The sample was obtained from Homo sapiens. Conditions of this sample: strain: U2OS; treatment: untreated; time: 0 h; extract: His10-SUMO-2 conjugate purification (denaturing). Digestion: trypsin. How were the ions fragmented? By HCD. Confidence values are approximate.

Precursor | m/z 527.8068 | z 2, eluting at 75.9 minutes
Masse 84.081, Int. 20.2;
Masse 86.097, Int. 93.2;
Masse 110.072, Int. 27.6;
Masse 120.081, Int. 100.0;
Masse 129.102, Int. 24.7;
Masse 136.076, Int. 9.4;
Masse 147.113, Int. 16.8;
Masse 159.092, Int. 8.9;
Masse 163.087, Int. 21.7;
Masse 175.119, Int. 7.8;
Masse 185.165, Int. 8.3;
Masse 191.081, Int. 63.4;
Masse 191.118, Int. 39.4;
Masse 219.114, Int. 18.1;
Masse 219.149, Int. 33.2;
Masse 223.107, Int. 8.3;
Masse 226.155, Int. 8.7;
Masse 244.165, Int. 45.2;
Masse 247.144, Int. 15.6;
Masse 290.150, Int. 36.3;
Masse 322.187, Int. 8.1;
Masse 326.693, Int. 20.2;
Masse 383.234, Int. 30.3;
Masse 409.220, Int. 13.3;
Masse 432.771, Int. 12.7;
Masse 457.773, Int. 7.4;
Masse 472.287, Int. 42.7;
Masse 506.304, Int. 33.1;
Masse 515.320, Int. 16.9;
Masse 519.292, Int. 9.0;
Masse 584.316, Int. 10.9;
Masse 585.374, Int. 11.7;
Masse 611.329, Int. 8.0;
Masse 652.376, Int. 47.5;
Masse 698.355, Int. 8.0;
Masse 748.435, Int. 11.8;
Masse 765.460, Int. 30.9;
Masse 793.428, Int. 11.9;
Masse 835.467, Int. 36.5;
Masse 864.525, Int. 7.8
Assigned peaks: {"K-NH3 immonium": 84.081, "L/I immonium": 86.097, "H immonium": 110.072, "F immonium": 120.081, "y1-H2O": 129.102, "y1": 147.113, "a1": 163.087, "b1": 191.081, "y2-H2O": 226.155, "y2": 244.165, "b2": 290.150, "IHA internal": 322.187, "y6^2": 326.693, "y7^2": 383.234, "IHAS internal": 409.220, "y8^2": 432.771, "y5": 515.320, "prec-NH3^2": 519.292, "b5": 611.329, "y6": 652.376, "b6": 698.355, "y7-NH3": 748.435, "y7": 765.460, "b7-H2O": 793.428, "y8": 864.525}
Top hit: (+43.01)-FVIHASLPK
Probability: 99%
Elemental formula: C50H79N13O12 | Calculated mass: 1053.5971 Da | Mass error: +1.8 ppm | Explained intensity: 70% | Bond coverage: 8 of 8 | Protein: RecQ-like DNA helicase BLM (BLM, P54132) | Residues: 960-968 | Measured neutral mass: 1053.599 Da | Residues whose order the peaks leave open: none